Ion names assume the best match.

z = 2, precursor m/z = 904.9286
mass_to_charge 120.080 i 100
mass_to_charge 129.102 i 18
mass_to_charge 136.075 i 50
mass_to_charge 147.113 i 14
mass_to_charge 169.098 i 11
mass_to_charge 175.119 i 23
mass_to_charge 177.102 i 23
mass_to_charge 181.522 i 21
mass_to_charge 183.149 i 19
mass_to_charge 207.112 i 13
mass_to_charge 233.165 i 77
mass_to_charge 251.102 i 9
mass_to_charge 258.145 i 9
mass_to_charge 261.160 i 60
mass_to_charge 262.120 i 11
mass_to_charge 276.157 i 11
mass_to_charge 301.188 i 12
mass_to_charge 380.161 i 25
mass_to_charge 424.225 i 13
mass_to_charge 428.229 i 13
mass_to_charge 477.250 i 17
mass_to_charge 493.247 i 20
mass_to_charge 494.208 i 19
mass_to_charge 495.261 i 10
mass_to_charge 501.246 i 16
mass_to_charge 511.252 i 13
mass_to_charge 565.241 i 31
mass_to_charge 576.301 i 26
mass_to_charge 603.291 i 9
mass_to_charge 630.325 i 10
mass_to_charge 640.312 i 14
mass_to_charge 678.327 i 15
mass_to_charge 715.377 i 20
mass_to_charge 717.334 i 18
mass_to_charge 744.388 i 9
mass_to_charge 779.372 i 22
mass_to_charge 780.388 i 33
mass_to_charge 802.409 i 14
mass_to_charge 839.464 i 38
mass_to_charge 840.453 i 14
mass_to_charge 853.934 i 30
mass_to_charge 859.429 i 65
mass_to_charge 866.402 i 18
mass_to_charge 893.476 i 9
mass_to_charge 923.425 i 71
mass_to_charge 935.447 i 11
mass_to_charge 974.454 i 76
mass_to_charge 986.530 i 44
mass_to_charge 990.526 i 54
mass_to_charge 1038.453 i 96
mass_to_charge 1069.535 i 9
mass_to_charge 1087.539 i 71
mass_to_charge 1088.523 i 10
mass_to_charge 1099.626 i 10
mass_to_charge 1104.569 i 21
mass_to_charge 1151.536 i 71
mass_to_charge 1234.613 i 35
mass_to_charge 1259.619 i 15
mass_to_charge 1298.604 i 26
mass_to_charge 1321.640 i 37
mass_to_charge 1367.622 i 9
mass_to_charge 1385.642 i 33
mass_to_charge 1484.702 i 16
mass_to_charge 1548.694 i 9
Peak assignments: F immonium 120.080 | Y immonium 136.075 | y(1) 175.119 | a(2) 233.165 | internal-YS 251.102 | b(2) 261.160 | b(3) 424.225 | b(4)-H2O 493.247 | y(4) 494.208 | y(5)-CH4SO 501.246 | b(4) 511.252 | y(5) 565.241 | b(5)-H2O 640.312 | y(6) 678.327 | y(7)-CH4SO 715.377 | y(7) 779.372 | y(8)-CH4SO 802.409 | y(9)-CH4SO 859.429 | y(8) 866.402 | y(9) 923.425 | y(10)-CH4SO 974.454 | y(10) 1038.453 | y(11)-CH4SO 1087.539 | y(11) 1151.536 | y(12)-CH4SO 1234.613 | y(12) 1298.604 | y(13)-CH4SO 1321.640 | y(13)-H2O 1367.622 | y(13) 1385.642 | y(14)-CH4SO 1484.702 | y(14) 1548.694
Ranked matches:
- FLYSFLDGSTIAGM[+15.9949]DR: almost certain, 99%
Protein: G domain-containing protein (KIW84_061688, A0A9D5A791) | Residues: 596-611

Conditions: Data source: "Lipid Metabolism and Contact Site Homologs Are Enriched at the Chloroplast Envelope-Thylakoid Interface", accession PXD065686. Organism: Lathyrus oleraceus. Pea chloroplasts were lysed, and membranes were separated on discontinuous then continuous sucrose gradients. Fractions were TCA-precipitated, gel-loaded and digested in-gel with trypsin. Peptides were run by nano-LC-MS/MS on a CSH C18 column with an Orbitrap Eclipse and searched with Mascot. The sample: material: chloroplast membrane fraction; extract: sucrose gradient membrane fraction, in-gel tryptic digest. Proteins were digested with trypsin. Data were collected on Orbitrap Eclipse.